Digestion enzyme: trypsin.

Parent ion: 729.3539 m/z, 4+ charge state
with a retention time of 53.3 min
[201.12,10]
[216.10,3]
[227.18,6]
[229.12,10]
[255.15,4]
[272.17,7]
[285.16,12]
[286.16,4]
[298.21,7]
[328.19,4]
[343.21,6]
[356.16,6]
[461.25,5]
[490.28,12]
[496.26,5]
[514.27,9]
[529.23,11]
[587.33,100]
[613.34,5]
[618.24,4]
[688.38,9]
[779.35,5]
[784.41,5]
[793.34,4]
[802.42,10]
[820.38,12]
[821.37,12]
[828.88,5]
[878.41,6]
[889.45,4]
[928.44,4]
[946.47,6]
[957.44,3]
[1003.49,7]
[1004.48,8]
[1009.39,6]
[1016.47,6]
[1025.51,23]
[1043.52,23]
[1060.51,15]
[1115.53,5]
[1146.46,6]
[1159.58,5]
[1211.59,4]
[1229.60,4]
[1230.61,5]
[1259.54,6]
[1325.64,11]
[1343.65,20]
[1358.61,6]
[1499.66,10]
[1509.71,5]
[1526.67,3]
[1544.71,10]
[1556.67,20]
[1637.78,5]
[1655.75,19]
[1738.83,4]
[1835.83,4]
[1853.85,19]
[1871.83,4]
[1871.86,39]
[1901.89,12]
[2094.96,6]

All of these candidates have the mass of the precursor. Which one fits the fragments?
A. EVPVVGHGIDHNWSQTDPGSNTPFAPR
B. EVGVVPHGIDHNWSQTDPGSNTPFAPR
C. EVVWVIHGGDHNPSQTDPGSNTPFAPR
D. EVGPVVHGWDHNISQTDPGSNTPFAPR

C fits best. Compare the matched b and y ions: 12 for A, 12 for B, 16 for C and 12 for D.

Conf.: very high, 99%
Labelled peaks: 272.17 = y(2); 343.21 = y(3); 490.28 = y(4); 587.33 = y(5); 688.38 = y(6); 802.42 = y(7); 889.45 = y(8); 946.47 = y(9); 1043.52 = y(10); 229.12 = b(2); 328.19 = b(3); 514.27 = b(4); 613.34 = b(5); 1229.60 = b(11); 1343.65 = b(12); 1871.86 = b(17); 255.15 = y(2)-NH3; 784.41 = y(7)-H2O; 1025.51 = y(10)-H2O; 496.26 = b(4)-H2O; 1211.59 = b(11)-H2O; 1325.64 = b(12)-H2O; 1509.71 = b(14)-H2O; 1637.78 = b(15)-H2O; 1738.83 = b(16)-H2O; 1853.85 = b(17)-H2O; 2094.96 = b(20)-H2O; 201.12 = a(2); 216.10 = internal SQ; 286.16 = internal VW; 356.16 = internal PGSN; 529.23 = internal PSQTD